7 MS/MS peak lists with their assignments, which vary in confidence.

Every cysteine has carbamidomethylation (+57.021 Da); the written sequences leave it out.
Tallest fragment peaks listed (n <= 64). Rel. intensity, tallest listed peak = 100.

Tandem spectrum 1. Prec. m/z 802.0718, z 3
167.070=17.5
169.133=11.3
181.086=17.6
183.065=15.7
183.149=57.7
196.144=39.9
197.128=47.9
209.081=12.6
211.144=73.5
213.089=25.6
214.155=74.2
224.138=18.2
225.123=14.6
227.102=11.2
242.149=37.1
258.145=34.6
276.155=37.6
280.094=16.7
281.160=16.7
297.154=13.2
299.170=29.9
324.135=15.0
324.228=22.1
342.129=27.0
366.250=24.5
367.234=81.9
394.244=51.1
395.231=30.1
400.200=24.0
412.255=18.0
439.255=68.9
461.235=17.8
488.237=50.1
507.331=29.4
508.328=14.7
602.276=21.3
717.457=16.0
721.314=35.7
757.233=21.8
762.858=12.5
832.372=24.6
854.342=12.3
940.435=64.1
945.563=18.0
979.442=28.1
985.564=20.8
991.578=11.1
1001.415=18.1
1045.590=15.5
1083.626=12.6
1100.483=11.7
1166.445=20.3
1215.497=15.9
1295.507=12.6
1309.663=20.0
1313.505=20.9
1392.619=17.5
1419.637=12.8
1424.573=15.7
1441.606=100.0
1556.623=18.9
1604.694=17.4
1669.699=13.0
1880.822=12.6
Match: QLGIIPLLDPEDVFTENPDEK plus a sodium ion in place of a proton (+21.982 Da), site not determined, probability 0.90
Assignments: int. IP-CO 183.149, int. IP 211.144, a2 214.155, b2-H2O 224.138, b2-NH3 225.123, int. PE 227.102, b2 242.149, y2-H2O 258.145, y2 276.155, b3-H2O 281.160, b3 299.170, int. IIP 324.228, int. DPE 342.129, b4-H2O 394.244, b4-NH3 395.231, b4 412.255, int. PLLD 439.255, y4 488.237, b5-H2O 507.331, y5 602.276, b7-H2O 717.457, y12^2 721.314, y7 832.372, y16^2 940.435, b9-H2O 945.563, y8 979.442, y10 1215.497, b12-NH3 1309.663, y12-NH3 1424.573, y12 1441.606, y13 1556.623, y14 1669.699

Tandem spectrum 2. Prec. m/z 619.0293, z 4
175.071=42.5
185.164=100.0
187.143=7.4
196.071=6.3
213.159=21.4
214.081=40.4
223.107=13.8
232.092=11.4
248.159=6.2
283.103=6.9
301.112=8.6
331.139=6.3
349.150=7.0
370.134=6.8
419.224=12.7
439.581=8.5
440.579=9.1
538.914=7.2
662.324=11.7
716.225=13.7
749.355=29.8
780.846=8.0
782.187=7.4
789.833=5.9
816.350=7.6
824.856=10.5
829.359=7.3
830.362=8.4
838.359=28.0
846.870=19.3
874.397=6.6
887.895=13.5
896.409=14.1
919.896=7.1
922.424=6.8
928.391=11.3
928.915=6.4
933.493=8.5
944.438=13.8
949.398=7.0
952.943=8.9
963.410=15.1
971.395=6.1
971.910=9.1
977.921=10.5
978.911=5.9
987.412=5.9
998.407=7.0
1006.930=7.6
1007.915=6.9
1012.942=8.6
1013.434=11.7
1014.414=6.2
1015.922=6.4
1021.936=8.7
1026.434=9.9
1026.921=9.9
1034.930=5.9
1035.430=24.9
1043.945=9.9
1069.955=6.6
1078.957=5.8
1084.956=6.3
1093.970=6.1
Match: unidentified

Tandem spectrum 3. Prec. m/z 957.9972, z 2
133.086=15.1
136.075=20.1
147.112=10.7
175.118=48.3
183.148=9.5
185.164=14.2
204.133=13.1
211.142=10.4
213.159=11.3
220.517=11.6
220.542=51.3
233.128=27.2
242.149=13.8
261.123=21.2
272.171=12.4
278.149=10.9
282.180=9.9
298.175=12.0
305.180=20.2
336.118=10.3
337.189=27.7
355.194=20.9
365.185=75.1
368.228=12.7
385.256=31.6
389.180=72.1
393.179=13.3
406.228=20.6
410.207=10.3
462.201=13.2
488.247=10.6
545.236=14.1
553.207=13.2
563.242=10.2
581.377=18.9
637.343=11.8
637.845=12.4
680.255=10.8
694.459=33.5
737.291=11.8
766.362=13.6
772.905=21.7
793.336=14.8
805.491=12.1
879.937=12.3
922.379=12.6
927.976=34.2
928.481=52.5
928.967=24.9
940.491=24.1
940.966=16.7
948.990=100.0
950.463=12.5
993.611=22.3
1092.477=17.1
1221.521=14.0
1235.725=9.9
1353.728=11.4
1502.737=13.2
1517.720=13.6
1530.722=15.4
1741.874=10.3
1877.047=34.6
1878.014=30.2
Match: LQEAAELEAVELPVPIR with a calcium ion in place of two protons (+37.947 Da); the site is not settled, probability 0.90
Assignments: y1 175.118, b2 242.149, y3-NH3 368.228, y3 385.256, y5 581.377, b6 680.255, y6 694.459, b7 793.336, y7-H2O 805.491, b8 922.379, parent-H2O^2 948.990, y9 993.611, b10 1092.477, b11 1221.521, y11 1235.725, a14 1502.737, b14 1530.722

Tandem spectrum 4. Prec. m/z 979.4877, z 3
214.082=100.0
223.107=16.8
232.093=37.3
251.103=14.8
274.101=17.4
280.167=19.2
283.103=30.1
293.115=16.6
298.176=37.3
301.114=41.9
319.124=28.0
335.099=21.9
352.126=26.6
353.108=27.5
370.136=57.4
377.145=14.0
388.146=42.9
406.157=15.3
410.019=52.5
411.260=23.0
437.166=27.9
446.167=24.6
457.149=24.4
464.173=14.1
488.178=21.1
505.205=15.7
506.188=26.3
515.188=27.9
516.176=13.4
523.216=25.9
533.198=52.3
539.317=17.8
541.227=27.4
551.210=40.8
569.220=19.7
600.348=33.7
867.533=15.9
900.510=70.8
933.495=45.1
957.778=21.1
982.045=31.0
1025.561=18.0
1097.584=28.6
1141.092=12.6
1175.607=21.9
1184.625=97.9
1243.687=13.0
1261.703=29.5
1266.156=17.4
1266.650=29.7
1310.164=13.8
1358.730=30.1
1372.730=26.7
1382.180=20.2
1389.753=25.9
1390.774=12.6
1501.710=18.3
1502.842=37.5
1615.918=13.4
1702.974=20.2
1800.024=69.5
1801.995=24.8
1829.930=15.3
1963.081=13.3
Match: not identified

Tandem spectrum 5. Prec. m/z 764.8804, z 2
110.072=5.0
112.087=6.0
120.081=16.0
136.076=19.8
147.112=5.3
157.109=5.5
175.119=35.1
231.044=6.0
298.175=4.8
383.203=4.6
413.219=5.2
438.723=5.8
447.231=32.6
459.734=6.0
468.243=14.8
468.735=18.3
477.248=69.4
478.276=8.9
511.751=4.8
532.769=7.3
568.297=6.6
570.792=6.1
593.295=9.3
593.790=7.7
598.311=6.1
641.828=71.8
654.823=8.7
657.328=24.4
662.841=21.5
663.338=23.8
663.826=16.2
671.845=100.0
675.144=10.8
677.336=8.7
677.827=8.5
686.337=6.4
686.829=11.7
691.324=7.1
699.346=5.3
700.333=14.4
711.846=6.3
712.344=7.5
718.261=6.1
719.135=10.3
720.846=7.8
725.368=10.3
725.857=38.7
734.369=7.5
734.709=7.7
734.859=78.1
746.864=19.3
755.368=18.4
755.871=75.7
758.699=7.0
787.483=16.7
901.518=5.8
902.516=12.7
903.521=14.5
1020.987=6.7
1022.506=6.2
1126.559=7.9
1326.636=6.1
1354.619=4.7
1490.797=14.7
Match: ADFLEQPVLGFVR, carrying a calcium ion in place of two protons (+37.947 Da) at an undetermined site, probability 0.90
Assignments: imm R-NH3 112.087, imm F 120.081, y1-H2O 157.109, y1 175.119, y4 478.276, y10^2 598.311, y11-H2O^2 662.841, y11-NH3^2 663.338, y11^2 671.845, y12-NH3^2 720.846, parent-H2O^2 755.871, y7 787.483

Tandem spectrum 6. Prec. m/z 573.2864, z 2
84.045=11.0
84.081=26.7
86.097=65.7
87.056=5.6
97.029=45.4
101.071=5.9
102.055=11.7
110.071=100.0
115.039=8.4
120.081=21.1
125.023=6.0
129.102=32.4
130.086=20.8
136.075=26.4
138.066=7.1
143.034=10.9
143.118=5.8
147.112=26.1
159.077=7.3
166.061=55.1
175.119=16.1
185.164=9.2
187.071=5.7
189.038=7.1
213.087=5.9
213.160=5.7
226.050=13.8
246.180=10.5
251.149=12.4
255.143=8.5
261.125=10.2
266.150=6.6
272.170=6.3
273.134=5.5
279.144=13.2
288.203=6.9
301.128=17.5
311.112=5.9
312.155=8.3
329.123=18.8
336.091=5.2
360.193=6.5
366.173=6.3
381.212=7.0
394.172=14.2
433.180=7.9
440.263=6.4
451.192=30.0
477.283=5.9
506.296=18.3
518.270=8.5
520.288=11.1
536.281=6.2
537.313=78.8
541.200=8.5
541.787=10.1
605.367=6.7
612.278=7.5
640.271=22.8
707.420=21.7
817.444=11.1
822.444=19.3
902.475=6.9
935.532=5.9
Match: [Formyl]-YHPDVPYVK, probability 0.85
Stretches of unproven order: Y1-H2, P3-D4, P6-Y7
Assignments: imm K-NH3 84.081, imm H 110.071, y1-H2O 129.102, y1-NH3 130.086, imm Y 136.075, y1 147.112, y2 246.180, a2 301.128, b2-H2O 311.112, int. PDV 312.155, b2 329.123, int. VPY 360.193, y4 506.296, b4 541.200, y5 605.367, a5 612.278, b5 640.271, y7 817.444

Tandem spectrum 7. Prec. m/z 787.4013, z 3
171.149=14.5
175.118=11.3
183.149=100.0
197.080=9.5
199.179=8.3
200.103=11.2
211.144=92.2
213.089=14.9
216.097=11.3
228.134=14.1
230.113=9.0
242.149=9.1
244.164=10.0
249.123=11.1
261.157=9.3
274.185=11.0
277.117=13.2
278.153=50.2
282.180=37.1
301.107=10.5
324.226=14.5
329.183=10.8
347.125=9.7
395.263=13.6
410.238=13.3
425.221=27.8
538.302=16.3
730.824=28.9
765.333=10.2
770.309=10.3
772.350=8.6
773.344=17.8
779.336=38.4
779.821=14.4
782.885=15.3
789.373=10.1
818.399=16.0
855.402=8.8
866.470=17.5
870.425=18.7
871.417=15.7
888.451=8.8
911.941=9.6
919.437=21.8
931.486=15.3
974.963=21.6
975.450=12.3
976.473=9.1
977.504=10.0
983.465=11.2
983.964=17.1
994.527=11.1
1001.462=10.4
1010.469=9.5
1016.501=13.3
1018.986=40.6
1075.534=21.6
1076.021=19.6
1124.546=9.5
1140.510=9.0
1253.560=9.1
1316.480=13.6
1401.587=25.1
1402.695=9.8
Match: LPLAQSADYGTNLQTVQLFMK, carrying a sodium ion in place of a proton (+21.982 Da) at an undetermined site, probability 0.90
Assignments: a2 183.149, int. AQ 200.103, b2 211.144, int. QS 216.097, int. NL 228.134, int. QT 230.113, int. LQ 242.149, int. LF 261.157, y2 278.153, int. PLA 282.180, b3 324.226, int. TNL 329.183, b4 395.263, int. PLAQ 410.238, y3 425.221, y4 538.302, b8 818.399, y7 866.470, y16^2 919.437, y17-NH3^2 974.963, y8-NH3 977.504, y17^2 983.465, y17^2 isotope 983.964, y8 994.527, y18-NH3^2 1010.469, y18^2 1018.986, y19^2 1075.534, b12 1253.560

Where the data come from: The proteins had been digested by trypsin. How were the spectra acquired? On Q Exactive HF, using HCD.